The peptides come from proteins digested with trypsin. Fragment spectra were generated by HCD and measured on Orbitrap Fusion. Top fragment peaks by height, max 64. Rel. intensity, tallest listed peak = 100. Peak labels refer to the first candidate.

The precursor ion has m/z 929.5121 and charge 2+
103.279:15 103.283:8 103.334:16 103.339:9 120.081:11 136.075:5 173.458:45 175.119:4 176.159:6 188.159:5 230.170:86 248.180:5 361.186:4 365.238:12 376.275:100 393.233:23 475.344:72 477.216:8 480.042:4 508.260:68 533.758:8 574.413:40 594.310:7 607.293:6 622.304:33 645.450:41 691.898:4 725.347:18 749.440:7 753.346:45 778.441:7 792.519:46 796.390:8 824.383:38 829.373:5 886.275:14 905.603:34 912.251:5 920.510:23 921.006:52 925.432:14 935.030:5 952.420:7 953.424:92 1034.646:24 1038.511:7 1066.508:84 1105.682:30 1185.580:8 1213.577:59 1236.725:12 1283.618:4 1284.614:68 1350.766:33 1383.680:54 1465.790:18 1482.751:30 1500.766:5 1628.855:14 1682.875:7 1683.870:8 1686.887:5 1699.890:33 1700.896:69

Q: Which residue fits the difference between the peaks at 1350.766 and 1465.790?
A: With a residue mass of 115.027, aspartate (D) matches the gap of 115.024.

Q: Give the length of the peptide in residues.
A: 12 amino acid residues.

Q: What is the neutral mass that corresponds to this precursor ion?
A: 1857.010 Da, obtained as 2 × (m/z − 1.00728).

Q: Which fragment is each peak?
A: 120.081: imm F, 136.075: imm Y, 230.170: intact tag, 365.238: a(1), 376.275: y(1), 393.233: b(1), 475.344: y(2), 508.260: b(2), 574.413: y(3), 594.310: a(3), 622.304: b(3), 645.450: y(4), 725.347: a(4), 753.346: b(4), 792.519: y(5), 796.390: a(5), 824.383: b(5), 905.603: y(6), 920.510: parent-H2O^2+, 921.006: parent-NH3^2+, 925.432: a(6), 953.424: b(6), 1034.646: y(7), 1038.511: a(7), 1066.508: b(7), 1105.682: y(8), 1185.580: a(8), 1213.577: b(8), 1236.725: y(9), 1284.614: b(9), 1350.766: y(10), 1383.680: b(10), 1465.790: y(11), 1482.751: b(11)

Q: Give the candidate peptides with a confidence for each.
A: (+229.16)-YDNMAELFAVVK(+229.16)
Confidence in the match: high, 99%
Lower-ranked matches: none found